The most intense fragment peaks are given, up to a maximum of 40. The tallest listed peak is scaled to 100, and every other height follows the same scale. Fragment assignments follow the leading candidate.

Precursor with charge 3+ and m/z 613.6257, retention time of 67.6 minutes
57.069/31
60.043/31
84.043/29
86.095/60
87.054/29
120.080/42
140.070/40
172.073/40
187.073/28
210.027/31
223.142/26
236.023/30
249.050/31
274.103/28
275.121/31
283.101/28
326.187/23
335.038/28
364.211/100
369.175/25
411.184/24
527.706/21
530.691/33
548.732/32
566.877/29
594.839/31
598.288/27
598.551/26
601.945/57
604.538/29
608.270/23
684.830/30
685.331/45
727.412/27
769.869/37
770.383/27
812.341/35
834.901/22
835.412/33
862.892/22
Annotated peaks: nothing assigned
Peptide candidates: unassigned
Measured neutral mass: 1837.855 Da

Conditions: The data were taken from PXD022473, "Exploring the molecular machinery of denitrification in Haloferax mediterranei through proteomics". Sample organism: Haloferax mediterranei ATCC 33500. The sample: strain: R-4 (ATCC 33500); material: membrane fraction (detergent micelles); genotype: wild type; treatment: anaerobic with 50 mM nitrate (denitrifying); time: 6 days anaerobic incubation; medium: 20% salt water with 0.5% yeast extract; extract: Triton X-100 solubilised membrane proteins; method: reversed-phase peptide LC, positive ESI QTOF, Auto MS/MS. Proteins were proteolysed with trypsin. The experiment used CID for fragmentation.